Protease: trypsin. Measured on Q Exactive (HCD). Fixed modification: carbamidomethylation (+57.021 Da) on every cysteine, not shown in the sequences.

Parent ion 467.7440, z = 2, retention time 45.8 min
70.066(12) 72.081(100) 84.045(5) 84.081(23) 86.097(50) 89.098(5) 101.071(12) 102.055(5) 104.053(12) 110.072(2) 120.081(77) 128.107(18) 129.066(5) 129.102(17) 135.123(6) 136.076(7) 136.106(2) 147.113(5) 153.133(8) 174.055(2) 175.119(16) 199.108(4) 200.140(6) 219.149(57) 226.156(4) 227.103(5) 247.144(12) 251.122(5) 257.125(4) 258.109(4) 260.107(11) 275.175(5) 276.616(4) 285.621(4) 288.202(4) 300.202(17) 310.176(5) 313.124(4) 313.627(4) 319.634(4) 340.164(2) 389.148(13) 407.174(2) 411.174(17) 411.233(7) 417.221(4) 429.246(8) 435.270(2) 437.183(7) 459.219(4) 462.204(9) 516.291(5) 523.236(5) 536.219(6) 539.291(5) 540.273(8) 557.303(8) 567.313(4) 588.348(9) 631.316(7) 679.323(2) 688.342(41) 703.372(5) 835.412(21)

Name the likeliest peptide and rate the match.
VFMQEFK(+6.02)
Assignment confidence: secure
Lower-ranked matches: none found

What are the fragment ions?
72.08: imm. V | 84.05: imm. E-H2O | 101.07: imm. Q | 102.06: imm. E | 104.05: imm. M | 120.08: imm. F | 135.12: y_1-H2O | 136.11: y_1-NH3 | 153.13: y_1 | 219.15: a_2 | 247.14: b_2 | 258.11: QE internal | 260.11: MQ internal | 300.20: y_2 | 389.15: MQE internal | 407.17: FMQ internal | 411.23: y_3-H2O | 429.25: y_3 | 536.22: FMQE internal | 539.29: y_4-H2O | 540.27: y_4-NH3 | 557.30: y_4 | 688.34: y_5 | 835.41: y_6